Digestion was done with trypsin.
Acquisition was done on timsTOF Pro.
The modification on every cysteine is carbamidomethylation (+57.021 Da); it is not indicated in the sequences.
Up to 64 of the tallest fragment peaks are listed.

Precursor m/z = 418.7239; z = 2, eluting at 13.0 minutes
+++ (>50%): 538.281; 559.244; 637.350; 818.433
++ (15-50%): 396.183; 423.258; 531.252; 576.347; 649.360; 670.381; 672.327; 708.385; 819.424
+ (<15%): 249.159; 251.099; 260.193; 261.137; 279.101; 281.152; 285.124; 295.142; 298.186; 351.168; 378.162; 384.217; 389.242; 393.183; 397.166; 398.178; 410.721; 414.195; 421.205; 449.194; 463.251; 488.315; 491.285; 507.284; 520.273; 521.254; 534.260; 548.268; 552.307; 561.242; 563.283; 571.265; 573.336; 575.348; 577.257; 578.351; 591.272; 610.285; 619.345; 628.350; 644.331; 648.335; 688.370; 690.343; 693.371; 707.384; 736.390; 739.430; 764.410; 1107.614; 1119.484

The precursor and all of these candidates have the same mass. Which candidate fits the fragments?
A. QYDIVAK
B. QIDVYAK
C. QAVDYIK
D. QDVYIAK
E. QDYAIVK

(C)

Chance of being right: 99%
What each peak is: 260.193 y2; 261.137 y4-NH3++; 378.162 internal VDY; 396.183 b4-H2O; 397.166 b4-NH3; 414.195 b4; 423.258 y3; 520.273 y4-H2O; 521.254 y4-NH3; 538.281 y4; 559.244 b5-H2O; 577.257 b5; 619.345 y5-H2O; 637.350 y5; 672.327 b6-H2O; 690.343 b6; 708.385 y6